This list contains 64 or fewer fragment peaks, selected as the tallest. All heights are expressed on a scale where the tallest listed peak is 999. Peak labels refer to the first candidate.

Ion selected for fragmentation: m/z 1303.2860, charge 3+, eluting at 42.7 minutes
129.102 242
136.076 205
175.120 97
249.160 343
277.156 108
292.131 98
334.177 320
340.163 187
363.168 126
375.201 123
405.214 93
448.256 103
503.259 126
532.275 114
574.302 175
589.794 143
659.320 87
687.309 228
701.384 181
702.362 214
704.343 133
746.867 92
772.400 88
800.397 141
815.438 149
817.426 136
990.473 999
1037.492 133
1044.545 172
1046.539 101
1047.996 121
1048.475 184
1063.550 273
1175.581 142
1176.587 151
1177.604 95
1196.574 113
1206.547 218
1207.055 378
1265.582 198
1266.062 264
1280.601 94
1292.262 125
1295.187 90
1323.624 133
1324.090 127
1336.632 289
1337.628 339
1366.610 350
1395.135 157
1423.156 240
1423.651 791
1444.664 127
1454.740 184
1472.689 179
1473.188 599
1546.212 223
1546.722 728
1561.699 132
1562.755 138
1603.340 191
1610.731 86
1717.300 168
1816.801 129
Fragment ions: 175.120 y1 | 532.275 y8^2+ | 589.794 y9^2+ | 746.867 y12^2+ | 990.473 y16^2+ | 1047.996 y17^2+ | 1265.582 y21^2+ | 1366.610 y23^2+ | 1423.156 y24^2+ | 1472.689 y25^2+ | 1546.212 y26^2+ | 277.156 b2 | 334.177 b3 | 405.214 b4 | 704.343 b7 | 817.426 b8 | 1063.550 b10 | 687.309 b7-NH3 | 800.397 b8-NH3 | 1046.539 b10-NH3 | 249.160 a2 | 292.131 int YGA | 363.168 int YGAA | 136.076 imm. Y | 1423.651 y24^2+ 13C | 1473.188 y25^2+ 13C | 1546.722 y26^2+ 13C
Best hit: IYGAANNLFVISDYSGQDPENFNSIDNNFYPRPR
Confidence: probable, 90%
Other candidates: none in contention
Calculated monoisotopic mass: 3906.8238 Da; Explained intensity: 54%; From protein: TonB-dependent receptor plug (Celly_2429, F0RHI0); Position in protein: 984-1017; Taxon: Cellulophaga lytica; Precursor neutral mass: 3906.836 Da

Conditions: The study covers Cellulophaga lytica and Pseudosulfitobacter pseudonitzschiae. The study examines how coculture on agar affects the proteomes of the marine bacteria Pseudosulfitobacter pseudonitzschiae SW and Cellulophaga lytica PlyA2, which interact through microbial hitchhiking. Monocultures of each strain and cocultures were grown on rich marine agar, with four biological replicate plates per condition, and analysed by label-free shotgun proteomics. Conditions of this sample: material: cells from agar colonies; medium: RMAR agar (1.2% agar). Proteins were proteolysed with trypsin. How were the spectra acquired? On Orbitrap Exploris 480, using HCD.